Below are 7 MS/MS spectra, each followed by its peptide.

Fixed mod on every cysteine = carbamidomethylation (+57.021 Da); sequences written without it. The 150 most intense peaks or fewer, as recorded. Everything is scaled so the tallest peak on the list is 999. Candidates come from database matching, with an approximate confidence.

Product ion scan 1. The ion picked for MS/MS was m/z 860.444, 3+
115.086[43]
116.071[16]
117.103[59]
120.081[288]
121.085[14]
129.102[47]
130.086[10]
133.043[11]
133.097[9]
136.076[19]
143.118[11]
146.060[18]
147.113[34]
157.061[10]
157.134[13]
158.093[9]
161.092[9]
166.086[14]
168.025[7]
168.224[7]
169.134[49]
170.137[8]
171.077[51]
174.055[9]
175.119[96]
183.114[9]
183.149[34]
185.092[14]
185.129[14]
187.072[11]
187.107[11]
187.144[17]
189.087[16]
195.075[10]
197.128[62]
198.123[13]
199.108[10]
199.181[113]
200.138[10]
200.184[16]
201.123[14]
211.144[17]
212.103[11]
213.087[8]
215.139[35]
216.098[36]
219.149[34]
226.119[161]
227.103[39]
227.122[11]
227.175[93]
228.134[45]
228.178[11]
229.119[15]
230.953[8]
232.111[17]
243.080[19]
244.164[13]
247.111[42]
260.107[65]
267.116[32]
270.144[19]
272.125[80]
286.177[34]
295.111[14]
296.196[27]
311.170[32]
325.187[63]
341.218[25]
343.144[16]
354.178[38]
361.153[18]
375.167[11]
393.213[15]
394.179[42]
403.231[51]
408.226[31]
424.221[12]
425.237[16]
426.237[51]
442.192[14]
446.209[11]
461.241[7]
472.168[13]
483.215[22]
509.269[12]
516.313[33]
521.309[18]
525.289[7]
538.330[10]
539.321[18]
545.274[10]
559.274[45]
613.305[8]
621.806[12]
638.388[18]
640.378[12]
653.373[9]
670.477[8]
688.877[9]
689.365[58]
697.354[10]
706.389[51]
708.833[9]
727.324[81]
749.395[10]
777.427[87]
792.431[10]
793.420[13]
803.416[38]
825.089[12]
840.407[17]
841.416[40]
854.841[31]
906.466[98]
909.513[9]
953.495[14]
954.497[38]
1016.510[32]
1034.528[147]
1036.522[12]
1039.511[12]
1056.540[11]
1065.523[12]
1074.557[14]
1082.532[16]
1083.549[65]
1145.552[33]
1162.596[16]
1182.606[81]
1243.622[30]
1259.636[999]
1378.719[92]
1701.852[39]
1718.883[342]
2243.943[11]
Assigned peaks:
175.119 y(1)
403.231 y(3)
516.313 y(4)
706.389 y(5)
777.427 y(6)
906.466 y(7)
1034.528 y(8)
1162.596 y(9)
1259.636 y(10)
189.087 b(2)
1074.557 b(10)
158.093 y(1)-17
689.365 y(5)-17
1016.510 y(8)-18
1145.552 y(9)-17
621.806 y(10)-17^2
171.077 b(2)-18
272.125 b(3)-18
697.354 b(7)-18
909.513 b(9)-18
1056.540 b(10)-18
161.092 a(2)
169.134 int(VP-28)
183.149 int(PL-28)
187.144 int(TI-28)
197.128 int(VP)
198.123 int(PQ-28)
199.108 int(TP)
200.138 int(LN-28)
201.123 int(VE-28)
211.144 int(PL)
215.139 int(TI)
216.098 int(NT)
226.119 int(PQ)
228.134 int(LN)
229.119 int(VE)
247.111 int(VM[Oxidation])
267.116 int(M[Oxidation]F-28)
295.111 int(M[Oxidation]F)
325.187 int(PLN)
354.178 int(PQQ)
394.179 int(VM[Oxidation]F)
426.237 int(TPLN)
461.241 int(TIVM[Oxidation])
539.321 int(PLNTI)
638.388 int(PLNTIV)
120.081 F immonium
121.085 F immonium M+1
170.137 int(VP-28) M+1
227.122 int(PQ) M+1
Leading candidate: STTPLNTIVM[Oxidation]FVPQQEAW[Trp->Kynurenin]IVER (highly likely, 90%)
Monoisotopic mass: 2578.3101 Da; Bonds covered: 11 of 21; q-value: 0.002

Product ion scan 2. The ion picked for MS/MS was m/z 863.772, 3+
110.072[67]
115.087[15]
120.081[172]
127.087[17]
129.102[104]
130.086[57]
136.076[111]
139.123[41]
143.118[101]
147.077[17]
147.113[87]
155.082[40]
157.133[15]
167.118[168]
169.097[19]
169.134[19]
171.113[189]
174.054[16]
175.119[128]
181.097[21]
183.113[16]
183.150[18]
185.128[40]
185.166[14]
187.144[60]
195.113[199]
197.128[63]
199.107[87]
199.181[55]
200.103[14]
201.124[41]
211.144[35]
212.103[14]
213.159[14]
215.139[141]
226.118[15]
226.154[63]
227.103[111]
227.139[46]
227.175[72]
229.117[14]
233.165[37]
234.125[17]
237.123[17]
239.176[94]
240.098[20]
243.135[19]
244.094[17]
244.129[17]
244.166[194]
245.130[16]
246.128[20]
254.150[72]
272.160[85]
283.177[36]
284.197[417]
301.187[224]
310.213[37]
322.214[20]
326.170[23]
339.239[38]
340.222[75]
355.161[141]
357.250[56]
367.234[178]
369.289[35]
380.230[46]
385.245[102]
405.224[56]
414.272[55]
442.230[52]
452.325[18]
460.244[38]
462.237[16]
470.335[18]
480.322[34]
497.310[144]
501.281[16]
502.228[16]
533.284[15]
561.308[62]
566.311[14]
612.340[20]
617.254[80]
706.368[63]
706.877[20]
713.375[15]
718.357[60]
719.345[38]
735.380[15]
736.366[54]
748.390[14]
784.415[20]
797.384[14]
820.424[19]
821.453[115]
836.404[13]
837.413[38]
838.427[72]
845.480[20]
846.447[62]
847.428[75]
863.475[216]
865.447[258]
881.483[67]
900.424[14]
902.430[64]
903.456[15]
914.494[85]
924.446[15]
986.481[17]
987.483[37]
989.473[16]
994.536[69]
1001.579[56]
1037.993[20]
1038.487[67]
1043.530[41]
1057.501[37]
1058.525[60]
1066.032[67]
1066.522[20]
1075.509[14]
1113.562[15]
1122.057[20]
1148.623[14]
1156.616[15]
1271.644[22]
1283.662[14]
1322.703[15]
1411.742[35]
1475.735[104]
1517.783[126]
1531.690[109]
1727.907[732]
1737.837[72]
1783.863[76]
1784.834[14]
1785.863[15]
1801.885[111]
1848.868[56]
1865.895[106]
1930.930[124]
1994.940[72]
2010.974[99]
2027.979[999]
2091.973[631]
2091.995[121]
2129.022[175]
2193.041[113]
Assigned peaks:
147.113 y(1)
244.166 y(2)
301.187 y(3)
414.272 y(4)
561.308 y(5)
902.430 y(8)
1058.525 y(9)
1475.735 y(12)
1737.837 y(14)
1865.895 y(15)
1994.940 y(16)
2091.973 y(17)
2193.041 y(18)
171.113 b(2)
284.197 b(3)
129.102 y(1)-18
130.086 y(1)-17
226.154 y(2)-18
227.139 y(2)-17
283.177 y(3)-18
497.310 y(5)-64
612.340 y(6)-64
838.427 y(8)-64
994.536 y(9)-64
1411.742 y(12)-64
1801.885 y(15)-64
1848.868 y(15)-17
924.446 y(15)-18^2
1930.930 y(16)-64
2027.979 y(17)-64
1037.993 y(17)-17^2
2129.022 y(18)-64
480.322 b(5)-18
2010.974 b(17)-18
143.118 a(2)
355.161 int(PEQ)
385.245 int(GILT)
502.228 int(PEQF)
617.254 int(PEQFD)
120.081 F immonium
Leading candidate: LGILTPEQFDQW[Trp->Kynurenin]VRPEDM[Oxidation]LGPK (highly likely, 85%)
Monoisotopic mass: 2588.2945 Da; Bonds covered: 15 of 21; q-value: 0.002

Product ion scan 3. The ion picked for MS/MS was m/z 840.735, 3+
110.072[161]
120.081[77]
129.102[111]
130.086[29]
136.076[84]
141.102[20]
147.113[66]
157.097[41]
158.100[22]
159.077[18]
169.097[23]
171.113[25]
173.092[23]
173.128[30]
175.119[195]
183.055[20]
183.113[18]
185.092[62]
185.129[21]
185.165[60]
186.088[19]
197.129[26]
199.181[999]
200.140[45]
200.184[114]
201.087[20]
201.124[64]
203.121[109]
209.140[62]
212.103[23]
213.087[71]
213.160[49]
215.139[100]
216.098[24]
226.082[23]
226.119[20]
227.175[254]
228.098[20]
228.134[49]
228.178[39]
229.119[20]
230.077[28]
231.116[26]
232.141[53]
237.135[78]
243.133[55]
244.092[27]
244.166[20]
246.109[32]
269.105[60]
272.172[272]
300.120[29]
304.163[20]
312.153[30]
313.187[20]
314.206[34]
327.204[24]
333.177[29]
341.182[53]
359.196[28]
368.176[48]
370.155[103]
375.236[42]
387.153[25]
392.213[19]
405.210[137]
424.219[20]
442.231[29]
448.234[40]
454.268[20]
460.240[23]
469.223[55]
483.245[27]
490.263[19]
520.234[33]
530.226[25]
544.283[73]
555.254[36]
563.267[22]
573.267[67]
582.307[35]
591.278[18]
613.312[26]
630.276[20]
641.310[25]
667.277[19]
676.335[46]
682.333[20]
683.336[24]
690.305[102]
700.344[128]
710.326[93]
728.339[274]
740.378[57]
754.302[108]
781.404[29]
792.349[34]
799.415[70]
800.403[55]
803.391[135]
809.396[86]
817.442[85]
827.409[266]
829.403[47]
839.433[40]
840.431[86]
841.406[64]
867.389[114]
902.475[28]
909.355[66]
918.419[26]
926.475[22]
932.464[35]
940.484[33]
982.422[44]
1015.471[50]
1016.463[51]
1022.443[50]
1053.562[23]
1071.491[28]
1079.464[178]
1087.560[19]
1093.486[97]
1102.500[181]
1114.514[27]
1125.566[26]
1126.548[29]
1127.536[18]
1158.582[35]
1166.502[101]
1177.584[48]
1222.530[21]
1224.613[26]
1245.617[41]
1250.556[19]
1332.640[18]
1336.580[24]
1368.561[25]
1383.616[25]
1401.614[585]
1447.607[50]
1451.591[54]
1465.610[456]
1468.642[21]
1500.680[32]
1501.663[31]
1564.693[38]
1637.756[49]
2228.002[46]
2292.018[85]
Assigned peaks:
175.119 y(1)
304.163 y(2)
405.210 y(3)
520.234 y(4)
667.277 y(5)
754.302 y(6)
867.389 y(7)
982.422 y(8)
1079.464 y(9)
1166.502 y(10)
1368.561 y(12)
1465.610 y(13)
1564.693 y(14)
2292.018 y(21)
227.175 b(2)
314.206 b(3)
817.442 b(8)
1053.562 b(10)
926.475 b(18)^2
690.305 y(6)-64
803.391 y(7)-64
918.419 y(8)-64
1015.471 y(9)-64
1102.500 y(10)-64
1401.614 y(13)-64
1447.607 y(13)-18
1500.680 y(14)-64
2228.002 y(21)-64
454.268 b(5)-18
199.181 a(2)
228.098 int(SGT-18)
246.109 int(SGT)
300.120 int(PSD)
368.176 int(MHV)
370.155 int(TMH)
387.153 int(PSDS)
469.223 int(TMHV)
110.072 H immonium
200.184 a(2) M+1
228.178 b(2) M+1
Leading candidate: IISGTITMHVPSDSPDISM[Oxidation]DTER via the M+2 peak (almost certain, 99%)
Monoisotopic mass: 2517.1727 Da; Bonds covered: 16 of 22; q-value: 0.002

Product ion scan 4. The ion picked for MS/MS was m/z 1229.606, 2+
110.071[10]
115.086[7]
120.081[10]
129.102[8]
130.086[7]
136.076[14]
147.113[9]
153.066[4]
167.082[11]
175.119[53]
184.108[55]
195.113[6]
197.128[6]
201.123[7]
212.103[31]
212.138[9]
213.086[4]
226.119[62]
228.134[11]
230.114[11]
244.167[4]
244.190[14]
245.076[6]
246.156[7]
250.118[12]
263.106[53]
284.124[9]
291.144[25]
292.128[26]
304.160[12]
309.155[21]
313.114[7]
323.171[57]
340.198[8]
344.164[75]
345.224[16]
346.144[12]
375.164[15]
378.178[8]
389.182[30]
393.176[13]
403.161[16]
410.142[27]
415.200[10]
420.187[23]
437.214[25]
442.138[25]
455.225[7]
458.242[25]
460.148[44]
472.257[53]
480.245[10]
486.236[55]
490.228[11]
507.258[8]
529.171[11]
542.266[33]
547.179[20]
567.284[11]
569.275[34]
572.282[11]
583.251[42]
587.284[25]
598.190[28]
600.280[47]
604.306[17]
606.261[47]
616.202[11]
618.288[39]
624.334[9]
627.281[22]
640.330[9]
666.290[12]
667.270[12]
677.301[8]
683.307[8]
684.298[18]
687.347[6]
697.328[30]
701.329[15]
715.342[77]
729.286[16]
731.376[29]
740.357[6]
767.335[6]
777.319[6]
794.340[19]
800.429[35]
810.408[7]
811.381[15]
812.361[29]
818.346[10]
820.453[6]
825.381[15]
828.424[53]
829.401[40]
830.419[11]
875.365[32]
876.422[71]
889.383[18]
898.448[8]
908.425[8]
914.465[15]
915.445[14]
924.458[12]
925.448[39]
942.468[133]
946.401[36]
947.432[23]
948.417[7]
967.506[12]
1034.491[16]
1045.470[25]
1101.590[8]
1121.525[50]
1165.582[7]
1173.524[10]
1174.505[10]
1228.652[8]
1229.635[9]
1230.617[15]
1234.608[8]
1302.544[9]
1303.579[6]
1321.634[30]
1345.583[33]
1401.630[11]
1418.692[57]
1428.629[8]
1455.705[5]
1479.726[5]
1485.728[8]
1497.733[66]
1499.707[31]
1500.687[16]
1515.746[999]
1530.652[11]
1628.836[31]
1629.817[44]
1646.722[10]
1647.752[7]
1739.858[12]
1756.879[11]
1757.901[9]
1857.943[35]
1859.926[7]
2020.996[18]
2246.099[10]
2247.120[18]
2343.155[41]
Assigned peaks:
175.119 y(1)
246.156 y(2)
345.224 y(3)
876.422 y(8)
1034.491 y(10)
1121.525 y(11)
1234.608 y(12)
1321.634 y(13)
1418.692 y(14)
1515.746 y(15)
1628.836 y(16)
1756.879 y(17)
1857.943 y(18)
2020.996 y(19)
2246.099 y(21)
2343.155 y(22)
212.103 b(2)
309.155 b(3)
437.214 b(4)
600.280 b(5)
701.329 b(6)
942.468 b(8)
1497.733 y(15)-18
1739.858 y(17)-17
291.144 b(3)-18
292.128 b(3)-17
420.187 b(4)-17
583.251 b(5)-17
683.307 b(6)-18
684.298 b(6)-17
812.361 b(7)-17
924.458 b(8)-18
925.448 b(8)-17
184.108 a(2)
572.282 a(5)
195.113 int(PP)
201.123 int(SI)
226.119 int(PQ)
230.114 int(TQ)
323.171 int(PPQ)
375.164 int(QYT-18)
389.182 int(PQY)
393.176 int(QYT)
486.236 int(PPQY)
490.228 int(PQYT)
587.284 int(PPQYT)
618.288 int(PQYTQ)
715.342 int(PPQYTQ)
731.376 int(PQYTQI)
136.076 Y immonium
2247.120 y(21) M+1
Leading candidate: NPPQYTQIPPSISSAPSSMEVAR via the M+1 peak (almost certain, 99%)
Monoisotopic mass: 2456.2006 Da; Bonds covered: 17 of 22; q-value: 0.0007

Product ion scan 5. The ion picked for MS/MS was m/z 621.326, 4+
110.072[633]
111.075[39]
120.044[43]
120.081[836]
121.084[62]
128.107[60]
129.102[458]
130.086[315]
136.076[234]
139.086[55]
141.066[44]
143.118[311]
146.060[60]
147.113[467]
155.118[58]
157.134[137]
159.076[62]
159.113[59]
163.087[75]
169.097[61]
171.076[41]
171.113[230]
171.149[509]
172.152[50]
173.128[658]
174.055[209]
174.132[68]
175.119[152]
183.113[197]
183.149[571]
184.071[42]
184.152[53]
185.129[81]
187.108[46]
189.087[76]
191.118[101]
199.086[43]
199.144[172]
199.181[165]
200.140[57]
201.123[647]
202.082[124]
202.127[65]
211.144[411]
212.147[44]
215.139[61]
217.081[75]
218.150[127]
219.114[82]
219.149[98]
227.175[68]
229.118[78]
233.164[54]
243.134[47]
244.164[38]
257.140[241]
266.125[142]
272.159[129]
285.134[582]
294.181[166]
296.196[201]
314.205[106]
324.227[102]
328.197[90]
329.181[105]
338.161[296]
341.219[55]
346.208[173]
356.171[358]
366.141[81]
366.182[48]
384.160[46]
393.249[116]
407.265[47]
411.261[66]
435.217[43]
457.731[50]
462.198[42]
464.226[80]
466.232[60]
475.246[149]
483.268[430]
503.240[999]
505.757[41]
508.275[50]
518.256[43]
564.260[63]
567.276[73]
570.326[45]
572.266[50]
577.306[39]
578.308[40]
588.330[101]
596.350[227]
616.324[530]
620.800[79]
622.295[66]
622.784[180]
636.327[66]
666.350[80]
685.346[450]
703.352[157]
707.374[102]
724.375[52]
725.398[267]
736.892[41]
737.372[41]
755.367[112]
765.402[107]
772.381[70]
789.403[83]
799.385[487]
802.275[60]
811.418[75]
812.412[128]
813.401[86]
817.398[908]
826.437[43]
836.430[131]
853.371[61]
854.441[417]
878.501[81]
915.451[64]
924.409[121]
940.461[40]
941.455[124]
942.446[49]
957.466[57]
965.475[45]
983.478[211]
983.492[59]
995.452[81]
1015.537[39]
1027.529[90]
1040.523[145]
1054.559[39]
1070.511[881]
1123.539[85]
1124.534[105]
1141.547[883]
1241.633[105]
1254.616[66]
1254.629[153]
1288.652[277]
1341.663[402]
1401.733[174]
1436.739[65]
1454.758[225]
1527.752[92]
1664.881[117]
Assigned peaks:
147.113 y(1)
218.150 y(2)
346.208 y(3)
483.268 y(4)
596.350 y(5)
725.398 y(6)
854.441 y(7)
983.478 y(8)
1070.511 y(9)
1141.547 y(10)
1254.629 y(11)
1341.663 y(12)
1454.758 y(13)
1664.881 y(15)
285.134 b(2)
356.171 b(3)
503.240 b(4)
616.324 b(5)
703.352 b(6)
817.398 b(7)
457.731 b(8)^2
1027.529 b(9)
129.102 y(1)-18
130.086 y(1)-17
200.140 y(2)-18
201.123 y(2)-17
328.197 y(3)-18
329.181 y(3)-17
836.430 y(7)-18
965.475 y(8)-18
1123.539 y(10)-18
1436.739 y(13)-18
1054.559 y(19)-18^2
338.161 b(3)-18
685.346 b(6)-18
799.385 b(7)-18
505.757 b(9)-17^2
257.140 a(2)
475.246 a(4)
588.330 a(5)
789.403 a(7)
141.066 int(AS-18)
157.134 int(LA-28)
159.076 int(AS)
183.149 int(PL-28)
184.071 int(SN-18)
185.129 int(LA)
189.087 int(SE-28)
191.118 int(FA-28)
199.181 int(LL-28)
202.082 int(SN)
211.144 int(PL)
215.139 int(EL-28)
217.081 int(SE)
219.114 int(FA)
227.175 int(LL)
243.134 int(EL)
266.125 int(HQ)
272.159 int(SLA)
296.196 int(LLS-18)
314.205 int(LLS)
324.227 int(PLL)
366.182 int(FAF)
411.261 int(PLLS)
110.072 H immonium
120.081 F immonium
111.075 H immonium M+1
121.084 F immonium M+1
184.152 int(PL-28) M+1
202.127 y(2)-17 M+1
212.147 int(PL) M+1
1124.534 y(10)-18 M+1
Leading candidate: HFAFISNPLLSLASEEELHQAK via the M+1 peak (almost certain, 99%)
Monoisotopic mass: 2480.2700 Da; Bonds covered: 20 of 21; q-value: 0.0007; Protein: Sidoreflexin (LOC118276133, A0A9R0DEJ1); Protein's organism: Spodoptera frugiperda

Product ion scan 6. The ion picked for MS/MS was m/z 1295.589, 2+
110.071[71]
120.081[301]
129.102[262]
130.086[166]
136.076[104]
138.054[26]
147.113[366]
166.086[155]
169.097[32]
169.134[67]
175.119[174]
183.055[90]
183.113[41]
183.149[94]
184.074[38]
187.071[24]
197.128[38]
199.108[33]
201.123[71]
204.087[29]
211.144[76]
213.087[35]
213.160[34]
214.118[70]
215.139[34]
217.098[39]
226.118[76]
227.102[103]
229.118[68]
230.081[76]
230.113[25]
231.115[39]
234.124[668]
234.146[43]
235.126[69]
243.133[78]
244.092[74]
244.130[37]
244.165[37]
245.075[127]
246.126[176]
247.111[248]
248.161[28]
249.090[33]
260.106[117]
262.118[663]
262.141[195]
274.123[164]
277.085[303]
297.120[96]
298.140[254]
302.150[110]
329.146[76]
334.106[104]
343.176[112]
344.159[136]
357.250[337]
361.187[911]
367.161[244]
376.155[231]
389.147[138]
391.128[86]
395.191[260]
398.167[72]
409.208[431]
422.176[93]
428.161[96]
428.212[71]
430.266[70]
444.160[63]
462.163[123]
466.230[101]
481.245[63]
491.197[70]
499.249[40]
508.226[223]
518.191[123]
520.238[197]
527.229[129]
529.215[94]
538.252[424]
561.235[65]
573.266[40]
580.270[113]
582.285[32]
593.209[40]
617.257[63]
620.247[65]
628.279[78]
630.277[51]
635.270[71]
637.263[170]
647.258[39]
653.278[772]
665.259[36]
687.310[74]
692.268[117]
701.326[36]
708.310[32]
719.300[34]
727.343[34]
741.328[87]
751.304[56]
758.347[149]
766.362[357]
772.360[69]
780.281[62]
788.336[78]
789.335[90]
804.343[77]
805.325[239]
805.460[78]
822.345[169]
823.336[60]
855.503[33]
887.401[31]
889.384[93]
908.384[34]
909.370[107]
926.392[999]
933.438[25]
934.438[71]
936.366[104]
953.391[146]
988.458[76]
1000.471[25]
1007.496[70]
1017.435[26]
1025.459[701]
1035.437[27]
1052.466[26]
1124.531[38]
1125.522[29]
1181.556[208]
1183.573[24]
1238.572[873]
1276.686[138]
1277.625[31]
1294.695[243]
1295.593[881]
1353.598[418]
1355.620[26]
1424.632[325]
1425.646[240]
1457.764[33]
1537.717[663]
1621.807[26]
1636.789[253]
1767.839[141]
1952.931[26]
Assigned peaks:
147.113 y(1)
262.141 y(2)
409.208 y(3)
538.252 y(4)
653.278 y(5)
766.362 y(6)
926.392 y(7)
1025.459 y(8)
1124.531 y(9)
1181.556 y(10)
1238.572 y(11)
1353.598 y(12)
1424.632 y(13)
1537.717 y(14)
1636.789 y(15)
1767.839 y(16)
262.118 b(2)
361.187 b(3)
508.226 b(4)
637.263 b(5)
751.304 b(7)
822.345 b(8)
953.391 b(9)
129.102 y(1)-18
130.086 y(1)-17
244.130 y(2)-18
520.238 y(4)-18
635.270 y(5)-18
908.384 y(7)-18
909.370 y(7)-17
343.176 b(3)-18
344.159 b(3)-17
491.197 b(4)-17
573.266 b(5)-64
687.310 b(7)-64
758.347 b(8)-64
804.343 b(8)-18
805.325 b(8)-17
889.384 b(9)-64
936.366 b(9)-17
988.458 b(10)-64
1035.437 b(10)-17
234.124 a(2)
187.071 int(EG)
201.123 int(ID-28)
213.160 int(VL)
214.118 int(GGV)
229.118 int(ID)
231.115 int(MV)
244.092 int(EGG)
245.075 int(DE)
246.126 int(CI-28)
247.111 int(VM[Oxidation])
249.090 int(M[Oxidation]E-28)
260.106 int(VC)
274.123 int(CI)
277.085 int(M[Oxidation]E)
329.146 int(DGGV)
334.106 int(M[Oxidation]EG)
376.155 int(VM[Oxidation]E)
389.147 int(CID)
391.128 int(M[Oxidation]EGG)
518.191 int(CIDE)
120.081 F immonium
235.126 a(2) M+1
1425.646 y(13) M+1
Leading candidate: NFVM[Oxidation]EGGAMVLADGGVVCIDEFDK via the M+1 peak (almost certain, 99%)
Monoisotopic mass: 2588.1597 Da; Bonds covered: 21 of 23; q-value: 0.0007

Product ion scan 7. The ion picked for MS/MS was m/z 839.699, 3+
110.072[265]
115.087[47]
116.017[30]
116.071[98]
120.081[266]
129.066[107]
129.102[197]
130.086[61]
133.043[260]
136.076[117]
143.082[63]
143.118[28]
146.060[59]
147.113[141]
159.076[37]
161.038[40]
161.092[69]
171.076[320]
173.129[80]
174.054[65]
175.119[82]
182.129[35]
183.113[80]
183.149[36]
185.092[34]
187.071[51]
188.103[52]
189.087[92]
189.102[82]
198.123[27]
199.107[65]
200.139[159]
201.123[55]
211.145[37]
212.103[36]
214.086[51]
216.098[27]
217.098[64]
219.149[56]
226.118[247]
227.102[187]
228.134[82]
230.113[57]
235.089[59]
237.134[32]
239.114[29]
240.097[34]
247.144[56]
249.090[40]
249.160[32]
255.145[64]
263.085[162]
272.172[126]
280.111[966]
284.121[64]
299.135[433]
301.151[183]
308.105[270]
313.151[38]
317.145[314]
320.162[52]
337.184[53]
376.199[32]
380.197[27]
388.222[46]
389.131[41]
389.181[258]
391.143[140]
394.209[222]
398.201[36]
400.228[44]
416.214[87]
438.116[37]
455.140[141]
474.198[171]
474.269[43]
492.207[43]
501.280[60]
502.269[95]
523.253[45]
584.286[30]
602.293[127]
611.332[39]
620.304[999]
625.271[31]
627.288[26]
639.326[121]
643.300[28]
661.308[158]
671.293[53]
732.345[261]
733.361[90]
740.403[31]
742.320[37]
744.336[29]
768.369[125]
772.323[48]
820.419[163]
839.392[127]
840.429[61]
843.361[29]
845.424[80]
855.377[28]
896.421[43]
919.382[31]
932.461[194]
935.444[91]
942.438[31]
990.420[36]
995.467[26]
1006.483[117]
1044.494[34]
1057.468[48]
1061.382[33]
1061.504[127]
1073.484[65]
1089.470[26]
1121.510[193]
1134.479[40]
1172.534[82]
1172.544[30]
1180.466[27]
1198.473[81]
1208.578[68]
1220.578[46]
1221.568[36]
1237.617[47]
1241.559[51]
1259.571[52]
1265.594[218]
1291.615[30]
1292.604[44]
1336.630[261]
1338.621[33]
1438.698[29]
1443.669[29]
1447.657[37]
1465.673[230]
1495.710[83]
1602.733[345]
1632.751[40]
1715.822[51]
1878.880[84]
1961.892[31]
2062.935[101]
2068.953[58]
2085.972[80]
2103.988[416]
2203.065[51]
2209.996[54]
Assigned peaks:
147.113 y(1)
337.184 y(2)
394.209 y(3)
523.253 y(4)
620.304 y(5)
820.419 y(7)
935.444 y(8)
1006.483 y(9)
1121.510 y(10)
1220.578 y(11)
1291.615 y(12)
1438.698 y(13)
1495.710 y(14)
1632.751 y(15)
1961.892 y(18)
2062.935 y(19)
2209.996 y(20)
308.105 b(2)
455.140 b(3)
129.102 y(1)-18
130.086 y(1)-17
320.162 y(2)-17
376.199 y(3)-18
602.293 y(5)-18
391.143 b(3)-64
1061.382 b(9)-18
133.043 a(1)
280.111 a(2)
284.121 int(PEG)
299.135 int(TSQ-18)
317.145 int(TSQ)
389.131 int(DADS)
474.198 int(PEGW[Trp->Kynurenin])
110.072 H immonium
120.081 F immonium
Leading candidate: CFM[Oxidation]TSQNHGFAVDADSLPEGW[Trp->Kynurenin]K (highly likely, 90%)
Monoisotopic mass: 2516.0737 Da; Bonds covered: 17 of 21; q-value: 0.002

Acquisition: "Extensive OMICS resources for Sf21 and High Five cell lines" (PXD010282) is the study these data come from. Organisms in this study: Spodoptera frugiperda and Trichoplusia ni. Enzyme: trypsin. The software merged each recognised isotope cluster into one peak at charge 1.